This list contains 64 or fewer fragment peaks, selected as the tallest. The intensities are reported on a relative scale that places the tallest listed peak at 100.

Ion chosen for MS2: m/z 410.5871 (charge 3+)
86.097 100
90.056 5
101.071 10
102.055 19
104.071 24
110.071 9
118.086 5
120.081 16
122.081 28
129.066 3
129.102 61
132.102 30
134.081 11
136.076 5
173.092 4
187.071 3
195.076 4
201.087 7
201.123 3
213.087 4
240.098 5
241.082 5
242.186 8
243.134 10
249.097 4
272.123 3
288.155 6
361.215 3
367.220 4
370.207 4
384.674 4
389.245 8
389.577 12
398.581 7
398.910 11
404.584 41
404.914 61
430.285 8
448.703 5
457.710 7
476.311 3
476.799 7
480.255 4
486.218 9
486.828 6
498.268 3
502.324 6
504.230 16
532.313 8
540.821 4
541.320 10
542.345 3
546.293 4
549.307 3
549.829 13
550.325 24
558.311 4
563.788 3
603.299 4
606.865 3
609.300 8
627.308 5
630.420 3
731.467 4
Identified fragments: y1 (132.102) | y3 (389.245) | y4 (502.324) | y5 (630.420) | y6 (731.467) | y7^2 (430.285) | y8^2 (486.828) | b9^2 (549.829) | y2-H2O (243.134) | y9-H2O^2 (542.345) | b2-H2O (240.098) | b2-NH3 (241.082) | b8-NH3^2 (476.799) | b9-H2O^2 (540.821) | b9-NH3^2 (541.320) | a1 (101.071) | parent-H2O^3 (404.584) | parent-NH3^3 (404.914) | internal IK (242.186) | immonium L/I (86.097) | immonium E (102.055)
Best match: QEIKTKIKEL
Certainty: 99%
Elemental formula: C55H100N14O17
Calculated mass: 1228.7391 Da
Share of listed intensity explained: 50%
Cleavages seen: 7 of 9
Source protein: Heat shock protein 105 kDa (HSPH1, Q92598)
Residues: 783-792
Precursor neutral mass: 1228.739 Da
Order not fixed by the main ion series: Q1-E2, K8-E9

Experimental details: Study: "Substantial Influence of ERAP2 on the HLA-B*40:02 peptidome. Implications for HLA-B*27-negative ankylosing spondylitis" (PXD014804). The specimen is from Homo sapiens. Recorded for this sample: strain: HMy2.C1R transfected with HLA-B*40:02; material: B lymphoblastoid cells; extract: HLA class I-bound peptides (W6/32 immunoaffinity, acid elution). The workflow contained no protease digestion step. The measurements used Q Exactive as the mass spectrometer and HCD for fragmentation.